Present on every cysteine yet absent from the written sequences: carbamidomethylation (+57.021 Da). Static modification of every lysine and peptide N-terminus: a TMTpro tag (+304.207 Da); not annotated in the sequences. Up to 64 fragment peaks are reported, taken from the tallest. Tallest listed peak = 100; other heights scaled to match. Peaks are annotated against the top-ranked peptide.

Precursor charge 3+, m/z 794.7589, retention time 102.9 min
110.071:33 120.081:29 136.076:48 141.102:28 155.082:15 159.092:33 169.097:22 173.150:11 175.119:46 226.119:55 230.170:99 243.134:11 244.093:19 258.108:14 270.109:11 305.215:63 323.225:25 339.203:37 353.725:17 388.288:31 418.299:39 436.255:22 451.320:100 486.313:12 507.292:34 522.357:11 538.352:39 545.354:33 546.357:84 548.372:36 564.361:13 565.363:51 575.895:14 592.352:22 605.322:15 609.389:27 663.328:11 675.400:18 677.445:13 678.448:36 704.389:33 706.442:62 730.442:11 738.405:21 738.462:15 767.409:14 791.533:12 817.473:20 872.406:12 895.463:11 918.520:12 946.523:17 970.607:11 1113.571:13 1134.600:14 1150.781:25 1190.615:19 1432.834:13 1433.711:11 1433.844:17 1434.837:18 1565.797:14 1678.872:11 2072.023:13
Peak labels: y(1) +R (175.119); y(3) +MK (738.462); y(7) (1190.615); y(10) +EFV (1565.797); y(11) +I (1678.872); b(3) +NEG (605.322); b(4) +V (704.389); b(5) +I (817.473); b(6) +E (946.523); a(6) (918.520); imm(F) (120.081); imm(Y) (136.076); intact tag (305.215)
Candidate peptides:
#1 NEGVIEFVSYSDMKR: secure, 99%
Mods: only the fixed ones
Chemical formula: C93[13C]14H170N22[15N]4O32S
Explained intensity: 20%
Bond coverage: 7 of 14
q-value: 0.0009
Taxon: Homo sapiens
Residues the ladder does not order: N1-G3, F7-V8, S9-D12, M13-K14

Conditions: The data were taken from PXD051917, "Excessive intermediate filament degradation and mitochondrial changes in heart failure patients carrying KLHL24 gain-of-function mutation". The sample material stems from Homo sapiens. Peptides were generated by digestion with trypsin. The mass spectrometer used was Orbitrap Exploris 480, with HCD as the fragmentation method.